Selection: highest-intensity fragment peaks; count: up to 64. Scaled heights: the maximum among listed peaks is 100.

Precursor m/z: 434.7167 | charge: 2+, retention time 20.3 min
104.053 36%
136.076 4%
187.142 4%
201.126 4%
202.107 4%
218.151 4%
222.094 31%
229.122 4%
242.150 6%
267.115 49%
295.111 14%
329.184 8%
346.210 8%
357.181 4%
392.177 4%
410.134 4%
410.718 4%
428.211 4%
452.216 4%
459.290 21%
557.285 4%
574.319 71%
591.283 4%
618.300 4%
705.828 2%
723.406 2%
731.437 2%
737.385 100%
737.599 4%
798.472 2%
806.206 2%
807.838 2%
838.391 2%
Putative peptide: MYDIQAK
Confidence: 99%
Modified residues: none | Chemical formula: C38H61N9O12S | Monoisotopic mass: 867.4160 Da | Mass error: +3.2 ppm | Intensity explained: 79% | Backbone bonds with an ion: 5 of 6 | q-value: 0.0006 | Measured neutral mass: 867.419 Da | Residues the ladder does not order: A6-K7
Annotated peaks: y2 +AK = 218.151, y3 +Q = 346.210, y4 +I = 459.290, y5 +D = 574.319, y6 +Y = 737.385, b2 +MY = 295.111, b3 +D = 410.134, y2-17 = 201.126, y3-17 = 329.184, y5-17 = 557.285, a2 = 267.115, int IQ = 242.150, immonium M = 104.053, immonium Y = 136.076

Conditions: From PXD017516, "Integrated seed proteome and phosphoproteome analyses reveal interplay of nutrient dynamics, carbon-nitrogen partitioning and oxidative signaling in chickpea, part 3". Source organism: Cicer arietinum. Digestion protease: trypsin. MS used: TripleTOF 6600.